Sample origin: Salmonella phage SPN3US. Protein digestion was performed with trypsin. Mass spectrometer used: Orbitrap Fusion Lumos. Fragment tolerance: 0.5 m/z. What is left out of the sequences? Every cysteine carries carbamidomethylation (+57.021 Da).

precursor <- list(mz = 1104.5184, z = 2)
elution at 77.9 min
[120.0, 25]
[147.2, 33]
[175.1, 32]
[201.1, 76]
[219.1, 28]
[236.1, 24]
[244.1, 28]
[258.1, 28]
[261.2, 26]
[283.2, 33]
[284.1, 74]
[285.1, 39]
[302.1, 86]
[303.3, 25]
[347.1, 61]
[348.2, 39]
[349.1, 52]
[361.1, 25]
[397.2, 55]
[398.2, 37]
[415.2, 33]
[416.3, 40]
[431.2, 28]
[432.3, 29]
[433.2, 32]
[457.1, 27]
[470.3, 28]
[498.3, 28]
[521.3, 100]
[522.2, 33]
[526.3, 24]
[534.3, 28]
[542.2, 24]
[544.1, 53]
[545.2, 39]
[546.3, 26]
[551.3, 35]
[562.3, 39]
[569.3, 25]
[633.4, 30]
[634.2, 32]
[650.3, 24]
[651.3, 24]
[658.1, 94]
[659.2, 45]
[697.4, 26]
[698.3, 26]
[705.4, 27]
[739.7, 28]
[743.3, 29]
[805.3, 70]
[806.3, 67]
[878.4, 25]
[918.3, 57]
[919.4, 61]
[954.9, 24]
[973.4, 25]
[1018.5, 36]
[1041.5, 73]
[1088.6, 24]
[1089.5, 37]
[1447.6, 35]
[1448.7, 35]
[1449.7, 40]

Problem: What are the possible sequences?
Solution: AETLM[Oxidation]AQPFDAVIFHGDSDK (confidence 0.99)

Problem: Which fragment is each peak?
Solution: 120.0 [Imm-F], 147.2 [y1], 201.1 [b2], 244.1 [y2-18], 284.1 [b3-18], 302.1 [b3], 349.1 [y3], 397.2 [b4-18], 415.2 [b4], 521.3 [y5], 522.2 [y5 isotope], 534.3 [a5], 544.1 [b5-18], 562.3 [b5], 633.4 [b6], 658.1 [y6], 659.2 [y6 isotope], 743.3 [b7-18], 805.3 [y7], 918.3 [y8], 1088.6 [y10], 1447.6 [y13], 1448.7 [y13 isotope]

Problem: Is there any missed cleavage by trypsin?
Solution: The peptide contains none.

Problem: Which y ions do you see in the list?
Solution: y1, y3, y5, y6, y7, y8, y10 and y13.

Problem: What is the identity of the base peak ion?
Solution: Peak m/z 521.3 -> y5: the last 5 residues (GDSDK), charge 1+.

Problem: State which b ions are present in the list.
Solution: b2, b3, b4, b5 and b6.